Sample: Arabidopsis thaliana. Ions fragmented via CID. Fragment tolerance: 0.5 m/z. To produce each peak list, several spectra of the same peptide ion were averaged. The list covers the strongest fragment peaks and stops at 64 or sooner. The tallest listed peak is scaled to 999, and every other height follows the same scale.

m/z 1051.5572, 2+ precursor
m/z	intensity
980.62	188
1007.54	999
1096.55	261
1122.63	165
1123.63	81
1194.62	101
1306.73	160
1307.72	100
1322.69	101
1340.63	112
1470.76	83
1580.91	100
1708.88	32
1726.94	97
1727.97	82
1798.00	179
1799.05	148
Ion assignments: 1007.54 [y9+] | 1122.63 [y10+ +D] | 1306.73 [y12+ +LA] | 1726.94 [y15+ +EQY] | 980.62 [b6+] | 1340.63 [b10+] | 1580.91 [y14-NH3+] | 1708.88 [y15-H2O+] | 1322.69 [b10-H2O+] | 1798.00 [b14-NH3+] | 1123.63 [y10+ isotope] | 1307.72 [y12+ isotope] | 1727.97 [y15+ isotope] | 1799.05 [b14-NH3+ isotope]
Suggested sequence: [+304.2054]-AEQYLADSGTPYTIIR
Certainty: 0.90
Matched intensity: 85%; Backbone bonds with an ion: 5 of 15; Protein: Uncharacterized protein At5g02240 (At5g02240, Q94EG6); Order not shown by the fragments: E2-Y4, L5-A6, S8-T10, P11-R16